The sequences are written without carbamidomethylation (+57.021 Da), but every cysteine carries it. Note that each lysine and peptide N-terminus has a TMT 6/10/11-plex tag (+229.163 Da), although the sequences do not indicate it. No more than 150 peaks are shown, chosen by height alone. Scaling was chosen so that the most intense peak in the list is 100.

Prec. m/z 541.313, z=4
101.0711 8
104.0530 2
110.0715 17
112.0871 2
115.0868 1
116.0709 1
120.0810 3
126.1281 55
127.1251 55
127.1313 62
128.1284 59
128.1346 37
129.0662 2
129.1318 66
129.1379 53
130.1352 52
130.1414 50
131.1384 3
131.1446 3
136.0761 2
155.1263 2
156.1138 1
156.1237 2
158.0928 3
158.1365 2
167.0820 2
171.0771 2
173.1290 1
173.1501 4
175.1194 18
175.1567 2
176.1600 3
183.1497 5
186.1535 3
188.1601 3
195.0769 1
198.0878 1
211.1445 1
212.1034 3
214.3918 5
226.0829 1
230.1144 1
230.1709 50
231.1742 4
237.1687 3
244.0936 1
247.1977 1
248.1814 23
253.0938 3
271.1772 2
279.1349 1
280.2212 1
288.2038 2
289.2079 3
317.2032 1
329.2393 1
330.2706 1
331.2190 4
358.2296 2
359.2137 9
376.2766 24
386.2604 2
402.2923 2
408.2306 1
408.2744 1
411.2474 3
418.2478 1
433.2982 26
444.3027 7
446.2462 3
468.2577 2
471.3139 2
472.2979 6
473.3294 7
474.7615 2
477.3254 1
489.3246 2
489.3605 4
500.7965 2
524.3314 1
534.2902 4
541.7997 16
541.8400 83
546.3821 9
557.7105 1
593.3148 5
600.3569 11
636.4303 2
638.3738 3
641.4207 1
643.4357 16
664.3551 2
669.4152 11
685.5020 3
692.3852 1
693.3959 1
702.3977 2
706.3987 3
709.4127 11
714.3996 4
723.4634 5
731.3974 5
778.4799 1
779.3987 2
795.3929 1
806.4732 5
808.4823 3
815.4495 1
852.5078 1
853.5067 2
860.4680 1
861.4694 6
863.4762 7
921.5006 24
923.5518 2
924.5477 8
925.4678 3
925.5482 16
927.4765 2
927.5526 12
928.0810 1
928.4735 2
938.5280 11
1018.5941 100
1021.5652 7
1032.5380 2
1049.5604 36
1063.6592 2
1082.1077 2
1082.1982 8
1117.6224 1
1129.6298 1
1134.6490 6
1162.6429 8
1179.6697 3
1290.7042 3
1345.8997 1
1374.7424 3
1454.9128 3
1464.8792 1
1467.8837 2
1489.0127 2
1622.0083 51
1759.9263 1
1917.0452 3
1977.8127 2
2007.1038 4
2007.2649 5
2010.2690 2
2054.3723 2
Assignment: LTPQHDQIQTQPLGK
Match probability: 99%
Close rivals: none
Chemical formula: C90[13C]8H162N24[15N]2O28
Share of listed intensity explained: 55%
Bonds covered: 11 of 14
Source protein: mRNA-decapping enzyme 1A (DCP1A, Q9NPI6)
Protein positions: 400-414
Organism: Homo sapiens
Precursor neutral mass: 2161.223 Da
Stretches of unproven order: L1-T2, P3-Q4, T10-Q11
Assigned peaks: 101.0711 imm(Q), 110.0715 imm(H), 126.1281 reporter, 127.1251 reporter, 127.1313 reporter, 128.1284 reporter, 128.1346 reporter, 129.1318 reporter, 129.1379 reporter, 130.1352 reporter, 130.1414 reporter, 131.1384 reporter, 131.1446 reporter, 230.1709 intact tag, 231.1742 intact tag M+1, 376.2766 y(1), 433.2982 y(2), 444.3027 b(2), 546.3821 y(3), 641.4207 a(4), 643.4357 y(4), 669.4152 b(4), 778.4799 a(5), 806.4732 b(5), 921.5006 b(6), 1021.5652 a(7), 1032.5380 b(7)-NH3, 1049.5604 b(7), 1134.6490 a(8), 1162.6429 b(8), 1290.7042 b(9)

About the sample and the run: Sample organism: Homo sapiens. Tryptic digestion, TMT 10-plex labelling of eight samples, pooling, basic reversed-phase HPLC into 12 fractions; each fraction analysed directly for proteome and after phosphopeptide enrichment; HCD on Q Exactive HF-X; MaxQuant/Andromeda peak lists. Conditions of this sample: strain: iPSC line with NKX2-1 GFP and SFTPC tdTomato reporters; material: iPSC-derived alveolar epithelial type 2 cells; genotype: doxycycline-inducible KRAS G12D in AAVS1; extract: whole proteome; tmt mix: doxycycline vs vehicle. The enzyme used for digestion was trypsin. The measurements were made on Q Exactive HF-X. Processing: isotope clusters collapsed and converted to charge 1; other peaks left as measured.